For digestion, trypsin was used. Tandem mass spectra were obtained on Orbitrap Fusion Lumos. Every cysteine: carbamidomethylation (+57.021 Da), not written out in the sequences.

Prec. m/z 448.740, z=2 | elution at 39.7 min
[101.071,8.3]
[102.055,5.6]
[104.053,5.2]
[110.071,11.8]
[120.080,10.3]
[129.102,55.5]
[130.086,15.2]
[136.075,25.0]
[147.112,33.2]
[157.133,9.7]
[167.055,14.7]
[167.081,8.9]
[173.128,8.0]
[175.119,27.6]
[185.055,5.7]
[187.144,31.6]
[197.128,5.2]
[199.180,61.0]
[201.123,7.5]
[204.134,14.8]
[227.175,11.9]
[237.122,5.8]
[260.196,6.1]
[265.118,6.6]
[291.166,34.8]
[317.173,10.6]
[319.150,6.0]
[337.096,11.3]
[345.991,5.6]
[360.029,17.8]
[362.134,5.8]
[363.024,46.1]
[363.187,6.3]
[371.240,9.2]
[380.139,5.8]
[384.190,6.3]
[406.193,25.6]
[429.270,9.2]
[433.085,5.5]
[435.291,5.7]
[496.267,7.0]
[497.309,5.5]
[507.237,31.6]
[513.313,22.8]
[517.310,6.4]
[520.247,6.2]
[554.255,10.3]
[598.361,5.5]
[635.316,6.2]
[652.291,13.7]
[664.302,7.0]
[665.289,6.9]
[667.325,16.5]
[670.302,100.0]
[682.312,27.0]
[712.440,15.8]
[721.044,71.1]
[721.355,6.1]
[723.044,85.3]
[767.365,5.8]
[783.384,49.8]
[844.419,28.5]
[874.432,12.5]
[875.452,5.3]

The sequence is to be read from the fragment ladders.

From precursor m/z 448.740 and charge 2+, the neutral mass comes to 895.465 Da.

Starting from water plus a proton (19.018), the y series reads from the C-terminus:
y1 147.112: +128.094 = K
y2 204.134: +57.022 = G
y3 291.166: +87.032 = S
y4 406.193: +115.027 = D
y5 507.237: +101.044 = T
y6 670.302: +163.065 = Y
y7 783.384: +113.082 = L/I
From the final y ion to the whole peptide (MH+): 113.09 = L/I

The match is the peptide ILYTDSGK. Its calculated mass is 895.465 Da. The masses do not tell L from I, so that choice is not read from the ladders.

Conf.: 99%
Identified fragments:
- 129.102: y(1)-H2O
- 130.086: y(1)-NH3
- 136.075: imm Y
- 147.112: y(1)
- 199.180: a(2)
- 204.134: y(2)
- 227.175: b(2)
- 291.166: y(3)
- 406.193: y(4)
- 507.237: y(5)
- 652.291: y(6)-H2O
- 670.302: y(6)
- 783.384: y(7)